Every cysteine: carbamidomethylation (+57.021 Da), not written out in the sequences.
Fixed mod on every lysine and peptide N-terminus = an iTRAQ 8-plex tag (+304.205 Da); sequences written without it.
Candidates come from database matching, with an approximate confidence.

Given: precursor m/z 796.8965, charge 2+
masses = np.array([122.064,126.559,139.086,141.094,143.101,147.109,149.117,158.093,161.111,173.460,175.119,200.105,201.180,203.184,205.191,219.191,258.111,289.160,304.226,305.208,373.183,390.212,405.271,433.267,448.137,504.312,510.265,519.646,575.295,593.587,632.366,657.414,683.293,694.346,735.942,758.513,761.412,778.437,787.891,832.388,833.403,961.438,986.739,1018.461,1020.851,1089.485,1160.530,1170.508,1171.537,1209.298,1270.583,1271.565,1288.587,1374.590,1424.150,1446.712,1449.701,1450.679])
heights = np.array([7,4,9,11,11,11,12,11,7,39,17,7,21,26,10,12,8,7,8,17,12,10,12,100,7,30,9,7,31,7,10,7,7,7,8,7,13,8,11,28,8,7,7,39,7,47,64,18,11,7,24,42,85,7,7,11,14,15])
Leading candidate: QAAGEQEANTGGR
ID confidence: 0.99
Not ruled out: nothing close
Formula: C56[13C]7H105N22[15N]O25; Monoisotopic mass: 1591.7857 Da; Intensity explained: 46%; Bonds covered: 9 of 12; Precursor neutral mass: 1591.778 Da; Order not shown by the fragments: Q6-E7, A8-N9
Fragment ions:
| m/z | ion |
|---|---|
| 158.093 | y1-NH3 |
| 175.119 | y1 |
| 200.105 | int(AAG) |
| 258.111 | int(EQ) |
| 289.160 | y3 |
| 373.183 | y4-NH3 |
| 390.212 | y4 |
| 405.271 | a1 |
| 433.267 | b1 |
| 504.312 | b2 |
| 575.295 | y6 |
| 632.366 | b4 |
| 761.412 | b5 |
| 787.891 | precursor-H2O++ |
| 832.388 | y8 |
| 961.438 | y9 |
| 1018.461 | y10 |
| 1089.485 | y11 |
| 1160.530 | y12 |

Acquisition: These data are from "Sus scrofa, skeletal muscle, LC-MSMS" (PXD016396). Material from Sus scrofa domesticus was analysed. The sample: run type: fraction series; strain: Duroc x Landrace x Large White crossbred; material: longissimus dorsi skeletal muscle; multiplexed diets: control (1.31% lysine), lysine deficiency (0.83% lysine), lysine rescue, pooled reference; fraction: 12. For digestion, trypsin was used. The instrument in this experiment was Orbitrap Fusion; ions were fragmented by HCD.